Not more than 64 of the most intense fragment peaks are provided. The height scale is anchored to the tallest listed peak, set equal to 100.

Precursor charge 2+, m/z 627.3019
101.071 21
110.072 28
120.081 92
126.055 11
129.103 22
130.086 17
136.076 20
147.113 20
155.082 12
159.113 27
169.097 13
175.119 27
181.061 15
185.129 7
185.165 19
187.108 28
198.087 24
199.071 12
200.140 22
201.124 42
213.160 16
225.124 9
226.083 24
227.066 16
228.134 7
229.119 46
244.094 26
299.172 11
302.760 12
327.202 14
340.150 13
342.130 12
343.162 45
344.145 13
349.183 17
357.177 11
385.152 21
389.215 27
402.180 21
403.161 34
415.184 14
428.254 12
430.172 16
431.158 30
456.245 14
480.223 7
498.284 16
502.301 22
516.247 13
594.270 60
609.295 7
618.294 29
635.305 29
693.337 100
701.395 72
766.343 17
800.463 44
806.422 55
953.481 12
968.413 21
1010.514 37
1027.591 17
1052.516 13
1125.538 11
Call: QDGFIVNMSSR
Posterior probability: 0.99
Modifications: none
Chemical formula: C52H84N16O18S
Precursor mass error: +1.8 ppm
Backbone bonds with an ion: 9 of 10
Measured neutral mass: 1252.589 Da
Residues the ladder does not order: none
Ion assignments:
m/z 101.071: a1
m/z 120.081: immonium F
m/z 175.119: y1
m/z 226.083: b2-H2O
m/z 227.066: b2-NH3
m/z 244.094: b2
m/z 327.202: internal IVN
m/z 349.183: y3
m/z 430.172: b4-H2O
m/z 431.158: b4-NH3
m/z 480.223: y4
m/z 594.270: y5
m/z 618.294: p-H2O^2+
m/z 693.337: y6
m/z 806.422: y7
m/z 953.481: y8
m/z 1010.514: y9
m/z 1125.538: y10

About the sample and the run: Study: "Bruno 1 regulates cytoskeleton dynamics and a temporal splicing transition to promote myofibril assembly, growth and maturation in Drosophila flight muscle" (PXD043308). The sample comes from Drosophila melanogaster. Sample conditions: material: flight muscle. Enzymatic digestion was performed using trypsin. For these measurements the instrument was Q Exactive HF and fragmentation was done by HCD.